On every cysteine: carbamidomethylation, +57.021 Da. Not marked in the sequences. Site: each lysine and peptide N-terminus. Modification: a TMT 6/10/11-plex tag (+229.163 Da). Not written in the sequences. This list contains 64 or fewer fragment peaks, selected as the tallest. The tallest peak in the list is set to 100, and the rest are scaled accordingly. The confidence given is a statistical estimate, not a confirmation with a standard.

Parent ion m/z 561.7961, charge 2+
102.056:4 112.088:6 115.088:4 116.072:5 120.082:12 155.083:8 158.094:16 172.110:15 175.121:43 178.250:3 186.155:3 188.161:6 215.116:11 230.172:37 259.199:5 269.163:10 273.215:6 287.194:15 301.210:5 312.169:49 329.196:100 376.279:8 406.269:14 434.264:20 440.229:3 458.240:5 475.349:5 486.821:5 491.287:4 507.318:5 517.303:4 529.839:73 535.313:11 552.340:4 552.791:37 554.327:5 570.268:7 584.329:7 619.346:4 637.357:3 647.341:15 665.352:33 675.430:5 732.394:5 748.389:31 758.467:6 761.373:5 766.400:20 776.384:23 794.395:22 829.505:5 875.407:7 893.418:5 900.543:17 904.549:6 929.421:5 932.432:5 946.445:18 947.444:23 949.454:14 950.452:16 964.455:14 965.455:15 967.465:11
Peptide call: unidentified
Measured neutral mass: 1121.578 Da

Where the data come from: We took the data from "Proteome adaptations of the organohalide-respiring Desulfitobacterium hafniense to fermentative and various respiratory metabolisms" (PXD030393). Organism of origin: Desulfitobacterium hafniense DCB-2. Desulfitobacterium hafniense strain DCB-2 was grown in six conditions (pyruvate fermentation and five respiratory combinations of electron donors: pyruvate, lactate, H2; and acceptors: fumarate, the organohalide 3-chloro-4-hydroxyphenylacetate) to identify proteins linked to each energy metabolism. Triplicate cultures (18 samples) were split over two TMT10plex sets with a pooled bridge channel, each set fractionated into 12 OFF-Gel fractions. The sample: strain: DCB-2; material: cells; extract: OFF-Gel peptide fraction; fraction: 05. The proteins underwent trypsin digestion. Spectra were acquired by HCD fragmentation; the instrument was Orbitrap Fusion Lumos.